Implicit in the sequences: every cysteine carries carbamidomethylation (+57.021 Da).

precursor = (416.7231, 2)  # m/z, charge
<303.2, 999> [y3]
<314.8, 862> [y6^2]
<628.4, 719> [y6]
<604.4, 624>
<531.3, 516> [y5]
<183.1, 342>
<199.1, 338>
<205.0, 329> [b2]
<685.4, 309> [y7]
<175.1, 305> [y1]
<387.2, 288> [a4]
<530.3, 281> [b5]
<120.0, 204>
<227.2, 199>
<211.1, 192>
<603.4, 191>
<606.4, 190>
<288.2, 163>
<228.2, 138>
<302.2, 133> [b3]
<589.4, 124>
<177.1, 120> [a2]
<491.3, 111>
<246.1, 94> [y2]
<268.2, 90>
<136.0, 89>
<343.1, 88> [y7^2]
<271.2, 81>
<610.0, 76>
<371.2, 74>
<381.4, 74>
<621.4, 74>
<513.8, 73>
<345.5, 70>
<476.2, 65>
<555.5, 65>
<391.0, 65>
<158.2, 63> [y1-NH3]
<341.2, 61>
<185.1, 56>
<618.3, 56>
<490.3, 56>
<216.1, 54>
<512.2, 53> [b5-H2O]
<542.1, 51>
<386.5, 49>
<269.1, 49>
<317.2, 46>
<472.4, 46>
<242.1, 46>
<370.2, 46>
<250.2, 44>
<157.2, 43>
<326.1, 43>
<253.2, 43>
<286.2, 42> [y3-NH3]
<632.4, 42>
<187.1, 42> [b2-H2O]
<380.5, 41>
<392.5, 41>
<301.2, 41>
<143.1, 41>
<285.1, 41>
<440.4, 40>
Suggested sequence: FGPLDGAR
Confidence: 0.99
PTMs: none
Theoretical neutral mass: 831.4239 Da
Share of listed intensity explained: 52%
Cleavages seen: 6 of 7
Protein: RNA binding protein, putative (CGC20_24650, A0A3Q8IRM8)
Residues: 136-143
Precursor neutral mass: 831.432 Da

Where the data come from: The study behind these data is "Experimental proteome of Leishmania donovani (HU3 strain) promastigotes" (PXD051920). The sample analysed here came from Leishmania donovani. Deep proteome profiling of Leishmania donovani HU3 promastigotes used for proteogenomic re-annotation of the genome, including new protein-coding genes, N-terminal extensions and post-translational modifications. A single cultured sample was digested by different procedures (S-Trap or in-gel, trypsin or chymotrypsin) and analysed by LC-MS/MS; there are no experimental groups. Sample details: strain: HU3; material: promastigote cells; time: mid-logarithmic growth phase; medium: RPMI with 10% fetal bovine serum and hemin. For digestion, trypsin was used. What were the spectra measured on? LTQ Orbitrap Velos. Low-resolution MS/MS; allow 0.5 m/z on fragment masses.